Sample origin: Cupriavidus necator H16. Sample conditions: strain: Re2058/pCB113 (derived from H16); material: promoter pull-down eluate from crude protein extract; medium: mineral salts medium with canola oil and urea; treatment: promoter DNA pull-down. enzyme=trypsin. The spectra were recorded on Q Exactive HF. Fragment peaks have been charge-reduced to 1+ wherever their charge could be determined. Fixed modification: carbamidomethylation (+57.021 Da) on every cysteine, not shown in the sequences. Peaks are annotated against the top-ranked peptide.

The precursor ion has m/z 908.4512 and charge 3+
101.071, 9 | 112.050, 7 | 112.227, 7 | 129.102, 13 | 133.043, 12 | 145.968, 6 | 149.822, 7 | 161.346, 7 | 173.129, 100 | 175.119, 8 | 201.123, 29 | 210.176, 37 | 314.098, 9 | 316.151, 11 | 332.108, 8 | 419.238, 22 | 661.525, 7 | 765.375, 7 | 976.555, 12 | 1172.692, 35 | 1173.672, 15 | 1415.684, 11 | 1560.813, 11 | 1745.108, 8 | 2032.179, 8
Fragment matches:
- 133.04: Imm-C(cam)
- 173.13: a2
- 175.12: y1
- 201.12: b2
- 314.10: int(DSE-H2O)
- 316.15: b3
- 332.11: int(DSE)
- 419.24: y3
- 976.56: y9
- 1172.69: y11
- 1560.81: y14
Sequence: TVDSELSGNM[Oxidation]IDLCPVGALTSKPFR
Est. probability: 90%
Modified residues: oxidation on M10 | Chemical formula: C116H191N31O40S2 | Intensity explained: 63% | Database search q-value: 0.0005 | Protein: NADH-quinone oxidoreductase (nuoG, Q0KCS4) | Residues: 184-208 | Protein's organism: Cupriavidus necator